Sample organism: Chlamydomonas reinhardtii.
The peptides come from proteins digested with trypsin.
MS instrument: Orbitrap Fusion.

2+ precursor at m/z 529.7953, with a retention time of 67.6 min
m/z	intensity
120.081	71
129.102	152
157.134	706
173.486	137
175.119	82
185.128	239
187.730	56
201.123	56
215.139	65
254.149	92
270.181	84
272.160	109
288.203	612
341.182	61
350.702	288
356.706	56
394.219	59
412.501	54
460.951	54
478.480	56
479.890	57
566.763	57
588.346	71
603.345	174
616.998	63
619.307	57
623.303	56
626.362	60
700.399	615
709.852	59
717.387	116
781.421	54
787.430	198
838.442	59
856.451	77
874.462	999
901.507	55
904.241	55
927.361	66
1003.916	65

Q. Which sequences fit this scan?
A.
* ALSSPSLDIR, 99%

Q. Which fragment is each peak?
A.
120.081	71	n/a
129.102	152	n/a
157.134	706	a2
173.486	137	n/a
175.119	82	y1
185.128	239	b2
187.730	56	n/a
201.123	56	internal LS
215.139	65	n/a
254.149	92	b3-H2O
270.181	84	n/a
272.160	109	b3
288.203	612	y2
341.182	61	b4-H2O
350.702	288	y6²⁺
356.706	56	n/a
394.219	59	y7²⁺
412.501	54	n/a
460.951	54	n/a
478.480	56	n/a
479.890	57	n/a
566.763	57	n/a
588.346	71	n/a
603.345	174	y5
616.998	63	n/a
619.307	57	n/a
623.303	56	n/a
626.362	60	n/a
700.399	615	y6
709.852	59	n/a
717.387	116	n/a
781.421	54	n/a
787.430	198	y7
838.442	59	n/a
856.451	77	y8-H2O
874.462	999	y8
901.507	55	n/a
904.241	55	n/a
927.361	66	n/a
1003.916	65	n/a
Probably mixed in: GVLAEAALTGR, charge 2, m/z 529.30; its peaks: b3 270.181, y6 588.346, y7 717.387, y9 901.507